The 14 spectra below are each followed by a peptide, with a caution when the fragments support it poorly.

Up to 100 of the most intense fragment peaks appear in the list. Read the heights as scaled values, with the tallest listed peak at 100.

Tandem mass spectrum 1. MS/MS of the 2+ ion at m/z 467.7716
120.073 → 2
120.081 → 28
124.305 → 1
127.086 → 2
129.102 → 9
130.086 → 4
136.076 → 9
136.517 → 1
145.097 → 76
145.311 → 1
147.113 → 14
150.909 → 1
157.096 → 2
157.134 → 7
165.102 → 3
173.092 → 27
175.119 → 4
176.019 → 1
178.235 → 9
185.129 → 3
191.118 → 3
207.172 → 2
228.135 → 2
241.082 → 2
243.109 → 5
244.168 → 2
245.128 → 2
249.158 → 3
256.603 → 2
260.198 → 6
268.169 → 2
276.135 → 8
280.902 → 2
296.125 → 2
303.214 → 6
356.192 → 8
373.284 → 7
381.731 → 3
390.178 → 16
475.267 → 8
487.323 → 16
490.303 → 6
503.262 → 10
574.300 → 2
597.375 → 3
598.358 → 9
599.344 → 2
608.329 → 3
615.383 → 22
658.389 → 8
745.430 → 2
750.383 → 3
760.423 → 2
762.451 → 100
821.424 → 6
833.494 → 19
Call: TAFQNLLK [confident, 99%]
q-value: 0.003
Labelled peaks: y6 762.451, a2 145.097, immonium F 120.081, b2 173.092, y5 615.383, y7 833.494, internal FQN 390.178, y4 487.323, y1 147.113, internal FQNL 503.262, y1-H2O 129.102, y5-NH3 598.358, internal FQ 276.135, internal QNL 356.192, y3 373.284, y2 260.198, internal QN 243.109, y1-NH3 130.086, y6^2 381.731, internal NL 228.135, y6-NH3 745.430, y4^2 244.168

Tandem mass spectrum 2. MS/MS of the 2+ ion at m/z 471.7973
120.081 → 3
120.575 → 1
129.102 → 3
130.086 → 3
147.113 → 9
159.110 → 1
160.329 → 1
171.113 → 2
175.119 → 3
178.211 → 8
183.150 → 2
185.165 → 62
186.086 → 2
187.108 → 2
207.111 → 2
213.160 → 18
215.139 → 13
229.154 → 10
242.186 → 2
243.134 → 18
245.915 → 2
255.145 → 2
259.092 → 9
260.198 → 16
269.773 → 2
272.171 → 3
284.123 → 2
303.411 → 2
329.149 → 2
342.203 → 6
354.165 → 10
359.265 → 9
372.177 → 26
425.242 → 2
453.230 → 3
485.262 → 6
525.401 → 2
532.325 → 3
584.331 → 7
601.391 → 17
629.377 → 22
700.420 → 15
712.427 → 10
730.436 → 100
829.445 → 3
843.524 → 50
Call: VLEELVLK [probable, 90%]
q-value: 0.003
Labelled peaks: y6 730.436, a2 185.165, y7 843.524, internal LEE 372.177, b2 213.160, internal LE 243.134, y5 601.391, y2 260.198, internal LE-CO 215.139, y6-H2O 712.427, internal LEE-H2O 354.165, y3 359.265, y1 147.113, internal EE 259.092, b5 584.331, internal LEEL 485.262, b3 342.203, y1-H2O 129.102, y1-NH3 130.086, b4-H2O 453.230, y2-H2O 242.186

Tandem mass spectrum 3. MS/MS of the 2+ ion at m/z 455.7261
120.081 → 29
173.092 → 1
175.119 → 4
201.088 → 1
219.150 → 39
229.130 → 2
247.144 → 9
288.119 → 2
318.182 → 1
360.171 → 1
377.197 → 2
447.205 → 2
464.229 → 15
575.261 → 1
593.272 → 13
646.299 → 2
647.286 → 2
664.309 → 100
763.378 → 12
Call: FVAESMAR [confident, 98%]
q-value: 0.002
Labelled peaks: y6 664.309, a2 219.150, immonium F 120.081, y4 464.229, y5 593.272, y7 763.378, b2 247.144, y1 175.119, b6-H2O 647.286, internal AES 288.119, y6-H2O 646.299, y3 377.197, internal AE 201.088, y5-H2O 575.261, b3 318.182, y3-NH3 360.171, internal AE-CO 173.092

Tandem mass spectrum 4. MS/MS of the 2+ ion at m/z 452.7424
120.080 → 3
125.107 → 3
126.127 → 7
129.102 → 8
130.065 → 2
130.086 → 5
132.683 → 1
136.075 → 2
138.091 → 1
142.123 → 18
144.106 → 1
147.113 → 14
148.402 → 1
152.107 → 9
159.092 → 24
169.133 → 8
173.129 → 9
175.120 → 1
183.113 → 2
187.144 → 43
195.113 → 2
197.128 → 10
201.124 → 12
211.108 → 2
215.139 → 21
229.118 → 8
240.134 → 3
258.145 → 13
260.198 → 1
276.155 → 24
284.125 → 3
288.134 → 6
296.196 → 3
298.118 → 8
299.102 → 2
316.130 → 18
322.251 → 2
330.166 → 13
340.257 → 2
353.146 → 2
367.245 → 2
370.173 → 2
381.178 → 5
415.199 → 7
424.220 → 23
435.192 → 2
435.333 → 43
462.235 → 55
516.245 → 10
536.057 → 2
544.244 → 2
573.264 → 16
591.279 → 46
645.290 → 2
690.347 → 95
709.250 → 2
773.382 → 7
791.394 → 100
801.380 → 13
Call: LTVEWEK [probable, 95%]
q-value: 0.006
Labelled peaks: y6 791.394, y5 690.347, y3 462.235, y4 591.279, a2 187.144, immonium W 159.092, y2 276.155, b2 215.139, internal EW 316.130, y4-H2O 573.264, y1 147.113, internal TVE 330.166, y2-H2O 258.145, internal TV 201.124, internal TVEW 516.245, b2-H2O 197.128, internal TV-CO 173.129, internal VE 229.118, y1-H2O 129.102, internal EW-H2O 298.118, internal VEW 415.199, y6-H2O 773.382, internal EW-CO 288.134, y1-NH3 130.086, b3-H2O 296.196, internal VEWE 544.244, internal VE-H2O 211.108, internal TV-H2O 183.113

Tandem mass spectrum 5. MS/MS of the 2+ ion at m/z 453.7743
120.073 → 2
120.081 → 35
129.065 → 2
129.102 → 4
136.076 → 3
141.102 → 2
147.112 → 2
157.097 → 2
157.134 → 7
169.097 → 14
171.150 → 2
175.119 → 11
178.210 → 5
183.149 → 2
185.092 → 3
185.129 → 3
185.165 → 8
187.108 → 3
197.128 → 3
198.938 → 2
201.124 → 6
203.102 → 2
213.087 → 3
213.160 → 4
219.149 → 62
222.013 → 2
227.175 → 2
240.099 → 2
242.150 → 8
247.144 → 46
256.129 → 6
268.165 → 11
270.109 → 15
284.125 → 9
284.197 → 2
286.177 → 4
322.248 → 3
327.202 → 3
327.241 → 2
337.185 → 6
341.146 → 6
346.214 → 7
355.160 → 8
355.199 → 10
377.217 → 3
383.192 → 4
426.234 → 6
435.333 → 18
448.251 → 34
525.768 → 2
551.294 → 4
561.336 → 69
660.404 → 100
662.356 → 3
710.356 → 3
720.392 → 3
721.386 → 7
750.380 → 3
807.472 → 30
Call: VFVLATTR [probable, 95%]
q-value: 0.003
Labelled peaks: y6 660.404, y5 561.336, a2 219.149, b2 247.144, immonium F 120.081, y4 448.251, y7 807.472, internal LAT-H2O 268.165, y1 175.119, internal VL-CO 185.165, internal LA-CO 157.134, b3 346.214, internal VL 213.160, internal LAT 286.177, internal LA 185.129, y3 377.217, internal TT-H2O 185.092, internal VLA 284.197, internal TT 203.102

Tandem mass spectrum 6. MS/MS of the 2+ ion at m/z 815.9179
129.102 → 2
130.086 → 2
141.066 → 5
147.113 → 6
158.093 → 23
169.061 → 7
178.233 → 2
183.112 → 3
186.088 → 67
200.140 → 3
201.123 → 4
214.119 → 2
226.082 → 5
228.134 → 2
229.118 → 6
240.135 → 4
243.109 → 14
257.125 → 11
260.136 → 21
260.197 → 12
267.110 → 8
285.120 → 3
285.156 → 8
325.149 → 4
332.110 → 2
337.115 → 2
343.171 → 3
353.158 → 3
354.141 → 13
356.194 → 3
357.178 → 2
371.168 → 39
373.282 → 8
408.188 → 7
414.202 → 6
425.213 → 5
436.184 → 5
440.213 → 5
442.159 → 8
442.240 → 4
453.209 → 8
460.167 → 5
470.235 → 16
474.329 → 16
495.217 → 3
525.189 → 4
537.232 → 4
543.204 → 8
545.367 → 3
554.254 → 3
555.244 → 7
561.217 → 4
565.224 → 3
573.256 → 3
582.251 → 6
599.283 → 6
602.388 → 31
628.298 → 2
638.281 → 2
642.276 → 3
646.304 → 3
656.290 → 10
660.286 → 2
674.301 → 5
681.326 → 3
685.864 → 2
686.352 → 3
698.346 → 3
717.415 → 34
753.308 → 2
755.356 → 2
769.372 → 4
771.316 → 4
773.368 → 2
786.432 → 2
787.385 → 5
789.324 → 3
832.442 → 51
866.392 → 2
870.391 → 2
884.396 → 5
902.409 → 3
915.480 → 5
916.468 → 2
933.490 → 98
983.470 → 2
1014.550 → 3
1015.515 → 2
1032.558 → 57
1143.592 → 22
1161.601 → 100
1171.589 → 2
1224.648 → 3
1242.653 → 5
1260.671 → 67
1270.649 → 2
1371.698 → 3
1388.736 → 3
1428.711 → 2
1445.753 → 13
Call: unassigned

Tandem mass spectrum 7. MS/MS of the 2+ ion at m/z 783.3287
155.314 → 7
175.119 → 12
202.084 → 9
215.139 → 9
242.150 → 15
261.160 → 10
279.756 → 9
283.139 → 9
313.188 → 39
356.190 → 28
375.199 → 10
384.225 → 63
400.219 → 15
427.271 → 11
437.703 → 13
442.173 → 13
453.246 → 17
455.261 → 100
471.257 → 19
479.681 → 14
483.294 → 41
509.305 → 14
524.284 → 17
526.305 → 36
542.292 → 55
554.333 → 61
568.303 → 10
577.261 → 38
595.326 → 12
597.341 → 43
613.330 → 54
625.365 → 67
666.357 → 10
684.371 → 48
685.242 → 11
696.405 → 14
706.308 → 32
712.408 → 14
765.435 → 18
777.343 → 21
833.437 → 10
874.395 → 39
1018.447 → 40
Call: no confident match

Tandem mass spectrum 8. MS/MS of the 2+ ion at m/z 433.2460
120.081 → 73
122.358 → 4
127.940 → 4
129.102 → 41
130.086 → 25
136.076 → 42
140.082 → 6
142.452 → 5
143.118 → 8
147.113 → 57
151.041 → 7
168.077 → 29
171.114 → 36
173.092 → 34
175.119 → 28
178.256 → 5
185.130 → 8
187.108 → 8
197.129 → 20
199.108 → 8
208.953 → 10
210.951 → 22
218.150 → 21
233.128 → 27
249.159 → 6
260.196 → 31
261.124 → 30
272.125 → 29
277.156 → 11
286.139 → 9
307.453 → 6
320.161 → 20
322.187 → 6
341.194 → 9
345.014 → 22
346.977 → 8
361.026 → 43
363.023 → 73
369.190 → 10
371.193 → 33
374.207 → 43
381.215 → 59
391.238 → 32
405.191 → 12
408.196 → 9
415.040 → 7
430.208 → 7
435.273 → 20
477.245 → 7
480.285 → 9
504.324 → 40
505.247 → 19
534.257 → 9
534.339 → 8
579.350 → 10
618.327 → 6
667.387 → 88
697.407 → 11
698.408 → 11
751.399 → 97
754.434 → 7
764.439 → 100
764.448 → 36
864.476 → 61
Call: TPYLMIK [probable, 95%]
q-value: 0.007
Labelled peaks: y6 764.439, y5 667.387, y1 147.113, y3-NH3 374.207, immonium Y 136.076, y1-H2O 129.102, y4 504.324, a2 171.114, y3 391.238, y2 260.196, y1-NH3 130.086, internal PYLM 505.247, internal YLM 408.196, b2 199.108

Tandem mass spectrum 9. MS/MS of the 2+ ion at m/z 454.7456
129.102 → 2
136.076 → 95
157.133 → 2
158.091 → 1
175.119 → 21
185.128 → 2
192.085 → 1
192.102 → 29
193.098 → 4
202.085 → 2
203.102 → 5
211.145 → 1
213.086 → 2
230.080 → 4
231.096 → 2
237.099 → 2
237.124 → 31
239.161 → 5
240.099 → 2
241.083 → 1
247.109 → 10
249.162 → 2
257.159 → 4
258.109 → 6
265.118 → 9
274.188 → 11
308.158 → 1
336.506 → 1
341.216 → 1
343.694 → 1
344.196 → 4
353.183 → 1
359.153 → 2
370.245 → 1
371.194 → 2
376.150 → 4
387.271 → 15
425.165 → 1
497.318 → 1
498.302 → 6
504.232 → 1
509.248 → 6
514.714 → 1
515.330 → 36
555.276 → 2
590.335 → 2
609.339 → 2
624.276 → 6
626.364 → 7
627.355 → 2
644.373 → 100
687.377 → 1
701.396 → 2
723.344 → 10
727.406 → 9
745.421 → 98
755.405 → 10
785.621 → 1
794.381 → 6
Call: YTEQIVR [confident, 98%]
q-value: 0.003
Labelled peaks: y5 644.373, y6 745.421, immonium Y 136.076, y4 515.330, a2 237.124, y1 175.119, y3 387.271, y2 274.188, b2-H2O 247.109, y6-H2O 727.406, b2 265.118, y5-H2O 626.364, internal EQ 258.109, y4-NH3 498.302, internal TE-CO 203.102, b3-H2O 376.150, y2-NH3 257.159, internal EQ-H2O 240.099, internal EQI 371.194, internal TE 231.096, internal TE-H2O 213.086, internal TEQ 359.153, y3-NH3 370.245, internal QIV 341.216, internal EQI-H2O 353.183, y4-H2O 497.318, y1-NH3 158.091

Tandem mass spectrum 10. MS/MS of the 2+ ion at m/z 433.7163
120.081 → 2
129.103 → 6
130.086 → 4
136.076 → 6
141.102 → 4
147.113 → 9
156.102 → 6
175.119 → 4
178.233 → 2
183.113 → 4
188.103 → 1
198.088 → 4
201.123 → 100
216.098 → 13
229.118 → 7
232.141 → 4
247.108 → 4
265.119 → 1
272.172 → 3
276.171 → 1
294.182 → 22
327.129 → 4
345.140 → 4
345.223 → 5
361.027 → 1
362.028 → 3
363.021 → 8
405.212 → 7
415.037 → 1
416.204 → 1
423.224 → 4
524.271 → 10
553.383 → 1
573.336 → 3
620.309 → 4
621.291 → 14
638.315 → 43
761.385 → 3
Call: DINTEFK [probable, 90%]
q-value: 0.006
Labelled peaks: a2 201.123, y5 638.315, y2 294.182, y5-NH3 621.291, internal NT 216.098, y4 524.271, y1 147.113, y3-H2O 405.212, b2 229.118, y1-H2O 129.103, internal NTE 345.140, y3 423.224, internal NTE-H2O 327.129, y5-H2O 620.309, y1-NH3 130.086, internal NT-H2O 198.088, immonium F 120.081, internal NT-CO 188.103, y2-H2O 276.171

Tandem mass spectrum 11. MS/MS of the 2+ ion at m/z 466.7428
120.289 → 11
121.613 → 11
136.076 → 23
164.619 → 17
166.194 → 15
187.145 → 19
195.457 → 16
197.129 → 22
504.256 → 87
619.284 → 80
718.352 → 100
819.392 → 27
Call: ITVDGGTNR [probable, 90%]
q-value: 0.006
Labelled peaks: y7 718.352, y5 504.256, y6 619.284, y8 819.392, b2-H2O 197.129, a2 187.145

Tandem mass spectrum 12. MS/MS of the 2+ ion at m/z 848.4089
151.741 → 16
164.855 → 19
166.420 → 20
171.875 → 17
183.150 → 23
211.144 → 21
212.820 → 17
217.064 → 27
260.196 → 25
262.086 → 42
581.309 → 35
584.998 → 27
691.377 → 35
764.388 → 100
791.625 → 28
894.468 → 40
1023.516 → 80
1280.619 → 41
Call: TC(cam)GPEKELIFNEKM [possible, 60%]
Labelled peaks: y8 1023.516, b2 262.086, y7 894.468

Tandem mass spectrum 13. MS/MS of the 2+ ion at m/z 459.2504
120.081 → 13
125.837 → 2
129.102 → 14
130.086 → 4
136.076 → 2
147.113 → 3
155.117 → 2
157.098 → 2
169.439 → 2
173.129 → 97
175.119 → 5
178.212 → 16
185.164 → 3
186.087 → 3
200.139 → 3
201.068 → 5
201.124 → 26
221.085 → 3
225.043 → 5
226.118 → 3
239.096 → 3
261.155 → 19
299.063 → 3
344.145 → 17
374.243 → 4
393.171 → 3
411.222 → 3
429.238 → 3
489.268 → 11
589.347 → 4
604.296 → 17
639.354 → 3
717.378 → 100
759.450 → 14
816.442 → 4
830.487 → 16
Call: TVLDDINK [confident, 99%]
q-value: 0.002
Labelled peaks: y6 717.378, a2 173.129, b2 201.124, y2 261.155, y5 604.296, internal LDD 344.145, y1-H2O 129.102, y4 489.268, y1-NH3 130.086, y3 374.243, y7 816.442, y1 147.113, b4 429.238, b4-H2O 411.222

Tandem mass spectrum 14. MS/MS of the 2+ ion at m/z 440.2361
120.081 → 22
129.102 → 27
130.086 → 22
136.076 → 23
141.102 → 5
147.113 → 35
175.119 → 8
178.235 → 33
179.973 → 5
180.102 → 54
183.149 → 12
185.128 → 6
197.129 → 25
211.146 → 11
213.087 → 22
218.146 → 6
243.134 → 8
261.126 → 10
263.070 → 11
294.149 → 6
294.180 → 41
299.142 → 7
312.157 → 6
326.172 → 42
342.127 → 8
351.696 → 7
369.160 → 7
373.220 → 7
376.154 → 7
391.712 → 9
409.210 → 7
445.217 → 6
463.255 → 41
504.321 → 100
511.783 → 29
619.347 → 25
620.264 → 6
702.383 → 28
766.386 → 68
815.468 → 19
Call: IM(ox)DPLFK [probable, 85%]
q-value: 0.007
Labelled peaks: y4 504.321, y6 766.386, internal DPL 326.172, y2 294.180, y1 147.113, y6-CH4SO 702.383, y1-H2O 129.102, b2-CH4SO 197.129, y5 619.347, y1-NH3 130.086, immonium F 120.081, internal DP 213.087, internal PL-CO 183.149, internal PL 211.146, internal M(ox)D 263.070, b2 261.126, b3 376.154, b4-CH4SO 409.210, b3-CH4SO 312.157

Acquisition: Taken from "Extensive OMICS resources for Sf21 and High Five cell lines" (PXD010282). Species in the dataset: Spodoptera frugiperda and Trichoplusia ni. Protease used: trypsin. Charge deconvolution was applied to those fragments whose charge was readable.